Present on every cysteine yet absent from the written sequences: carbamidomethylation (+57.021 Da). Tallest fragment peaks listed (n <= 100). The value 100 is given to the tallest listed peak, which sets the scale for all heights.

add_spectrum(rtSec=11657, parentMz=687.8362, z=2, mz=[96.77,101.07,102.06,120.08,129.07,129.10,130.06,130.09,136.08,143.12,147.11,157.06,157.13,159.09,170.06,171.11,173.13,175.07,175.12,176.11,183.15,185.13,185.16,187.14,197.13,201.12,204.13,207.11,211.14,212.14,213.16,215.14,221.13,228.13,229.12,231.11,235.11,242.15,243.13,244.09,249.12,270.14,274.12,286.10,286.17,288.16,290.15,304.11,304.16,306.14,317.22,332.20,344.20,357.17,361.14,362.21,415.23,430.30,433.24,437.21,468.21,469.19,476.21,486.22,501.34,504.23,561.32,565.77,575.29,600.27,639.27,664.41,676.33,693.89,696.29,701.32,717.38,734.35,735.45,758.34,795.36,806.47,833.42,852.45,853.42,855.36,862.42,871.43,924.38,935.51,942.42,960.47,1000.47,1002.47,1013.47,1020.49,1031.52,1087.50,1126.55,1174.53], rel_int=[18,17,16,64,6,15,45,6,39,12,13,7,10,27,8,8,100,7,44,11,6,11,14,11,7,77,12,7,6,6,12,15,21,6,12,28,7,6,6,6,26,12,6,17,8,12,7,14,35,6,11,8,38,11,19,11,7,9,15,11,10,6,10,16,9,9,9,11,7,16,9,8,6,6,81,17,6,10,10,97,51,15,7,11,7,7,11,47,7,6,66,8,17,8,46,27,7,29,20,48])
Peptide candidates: {"SLSSEIGTYFDR": "fairly high"}
Mods: none | Molecular formula: C60H91N15O22 | Matched intensity: 40% | Bond coverage: 10 of 11 | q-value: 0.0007 | Observed mass: 1373.658 Da | Cleavage: one end was not made by the enzyme
Labelled peaks:
102.06 E immonium
120.08 F immonium
136.08 Y immonium
173.13 a2
175.12 y1
201.12 b2
270.14 b3-18
286.10 internal-SSE-18
288.16 b3
290.15 y2
304.11 internal-SSE
357.17 b4-18
437.21 y3
486.22 b5-18
504.23 b5
600.27 y4
701.32 y5
758.34 y6
853.42 y7-18
871.43 y7
1000.47 y8
1087.50 y9
1174.53 y10

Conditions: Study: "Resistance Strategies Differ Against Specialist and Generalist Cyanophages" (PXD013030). The sample: organism: Synechococcus; treatment: cyanophage infection. The proteins underwent trypsin digestion. Precursors were fragmented using HCD; instrument: Q Exactive.